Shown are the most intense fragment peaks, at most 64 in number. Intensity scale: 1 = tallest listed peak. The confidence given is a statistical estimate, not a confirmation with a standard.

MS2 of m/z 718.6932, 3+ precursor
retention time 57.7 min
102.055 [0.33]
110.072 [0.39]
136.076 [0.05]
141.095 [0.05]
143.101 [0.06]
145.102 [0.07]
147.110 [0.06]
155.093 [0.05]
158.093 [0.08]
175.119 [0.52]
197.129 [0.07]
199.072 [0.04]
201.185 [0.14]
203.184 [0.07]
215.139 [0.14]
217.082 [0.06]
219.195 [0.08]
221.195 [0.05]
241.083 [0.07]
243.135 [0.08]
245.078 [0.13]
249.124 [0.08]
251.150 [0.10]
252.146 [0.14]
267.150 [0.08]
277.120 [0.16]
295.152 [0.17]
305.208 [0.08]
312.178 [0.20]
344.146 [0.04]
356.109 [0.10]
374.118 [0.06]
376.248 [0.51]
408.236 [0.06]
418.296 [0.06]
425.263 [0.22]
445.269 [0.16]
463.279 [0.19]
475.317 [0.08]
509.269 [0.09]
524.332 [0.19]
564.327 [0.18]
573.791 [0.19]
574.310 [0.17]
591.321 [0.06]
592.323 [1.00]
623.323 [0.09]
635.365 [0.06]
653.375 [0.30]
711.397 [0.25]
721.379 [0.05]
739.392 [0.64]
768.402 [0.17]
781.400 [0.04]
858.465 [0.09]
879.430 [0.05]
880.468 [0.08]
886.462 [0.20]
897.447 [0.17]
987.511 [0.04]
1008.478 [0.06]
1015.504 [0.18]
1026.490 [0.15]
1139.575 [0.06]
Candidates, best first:
* (itraq8)-ASEFFELEEDEVLHR | 99%
PTMs: an iTRAQ 8-plex tag on the N-terminus; Calculated monoisotopic mass: 2153.0584 Da; Precursor error: -0.3 ppm; Intensity explained: 82%; Bonds covered: 14 of 14; From protein: Kinetochore associated 1 (Kntc1, A0A8I6G9X6); Residues the ladder does not order: none
Explained peaks: 102.055 imm E | 110.072 imm H | 158.093 y1-NH3 | 175.119 y1 | 199.072 internal-SE-H2O | 215.139 internal-EL-CO | 217.082 internal-SE | 243.135 internal-EL | 245.078 internal-ED | 249.124 internal-EF-CO | 251.150 internal-LH | 277.120 internal-EF | 295.152 y2-NH3 | 305.208 intact tag | 312.178 y2 | 344.146 internal-DEV | 356.109 internal-EED-H2O | 374.118 internal-EED | 376.248 b1 | 408.236 y3-NH3 | 425.263 y3 | 445.269 b2-H2O | 463.279 b2 | 524.332 y4 | 564.327 a3 | 574.310 b3-H2O | 592.323 b3 | 635.365 y5-H2O | 653.375 y5 | 711.397 a4 | 721.379 b4-H2O | 739.392 b4 | 768.402 y6 | 858.465 a5 | 879.430 y7-H2O | 886.462 b5 | 897.447 y7 | 987.511 a6 | 1008.478 y8-H2O | 1015.504 b6 | 1026.490 y8 | 1139.575 y9

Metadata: Organism(s): Rattus rattus. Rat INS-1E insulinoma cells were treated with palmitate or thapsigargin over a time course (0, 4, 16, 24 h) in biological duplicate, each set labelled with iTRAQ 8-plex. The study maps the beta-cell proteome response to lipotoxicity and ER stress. Sample details: material: INS-1E insulinoma cells; strain: INS-1E. The protease used was trypsin. Mass spectrometer LTQ Orbitrap Velos, fragmentation HCD.